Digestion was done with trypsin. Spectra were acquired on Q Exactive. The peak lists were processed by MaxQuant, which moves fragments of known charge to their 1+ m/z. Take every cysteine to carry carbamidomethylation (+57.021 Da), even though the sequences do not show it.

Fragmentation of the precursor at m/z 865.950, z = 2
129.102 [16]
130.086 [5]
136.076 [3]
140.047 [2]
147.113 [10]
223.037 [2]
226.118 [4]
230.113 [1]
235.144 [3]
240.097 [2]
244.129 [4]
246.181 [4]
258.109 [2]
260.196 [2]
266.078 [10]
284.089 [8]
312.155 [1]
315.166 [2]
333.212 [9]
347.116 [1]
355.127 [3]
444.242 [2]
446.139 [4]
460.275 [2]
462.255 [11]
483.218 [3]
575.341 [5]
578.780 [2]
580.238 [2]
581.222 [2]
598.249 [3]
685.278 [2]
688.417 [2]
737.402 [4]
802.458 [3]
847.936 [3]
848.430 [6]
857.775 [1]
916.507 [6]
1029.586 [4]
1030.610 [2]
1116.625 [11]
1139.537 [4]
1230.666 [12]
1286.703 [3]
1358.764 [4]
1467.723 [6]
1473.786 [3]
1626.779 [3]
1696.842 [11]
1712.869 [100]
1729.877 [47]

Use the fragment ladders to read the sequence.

The precursor at m/z 865.950, charge 2+, has a neutral mass of 1729.885 Da.

y series read C-terminus first; origin at water plus a proton (19.018):
y1 147.113: +128.095 = K
y2 246.181: +99.068 = V
y3 333.212: +87.031 = S
y4 462.255: +129.043 = E
y5 575.341: +113.086 = L/I
y6 688.417: +113.076 = L/I
y7 802.458: +114.041 = N
y8 916.507: +114.049 = N
y9 1029.586: +113.079 = L/I
y10 1116.625: +87.039 = S
y11 1230.666: +114.041 = N
y12 1358.764: +128.098 = K
y13 1473.786: +115.022 = D
Gap from the last y ion to MH+: 257.11 = maybe A + W, or E + Q; order not shown

Sequence with mass gaps: <gap 257.11>DKNSLNNLLESVK. L is written for L/I.

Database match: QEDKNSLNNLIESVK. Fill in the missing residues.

257.11 Da is QE, whose residues add up to 257.101.
The whole peptide comes to 1729.885 Da, against 1729.885 measured.

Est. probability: 99%
Matched peaks: {"y1": 147.11, "y2": 246.18, "y3": 333.21, "y4": 462.26, "y5": 575.34, "y6": 688.42, "y7": 802.46, "y8": 916.51, "y9": 1029.59, "y10": 1116.63, "y11": 1230.67, "y12": 1358.76, "y13": 1473.79, "y13²⁺": 737.40, "b2": 258.11, "b10²⁺": 578.78, "y1-H2O": 129.10, "y1-NH3": 130.09, "y4-H2O": 444.24, "b2-H2O": 240.10, "b3-H2O": 355.13, "b4-H2O": 483.22, "b5-NH3": 598.25, "b6-NH3": 685.28, "b10-NH3": 1139.54, "b13-H2O": 1467.72, "a2": 230.11, "internal NSL": 315.17}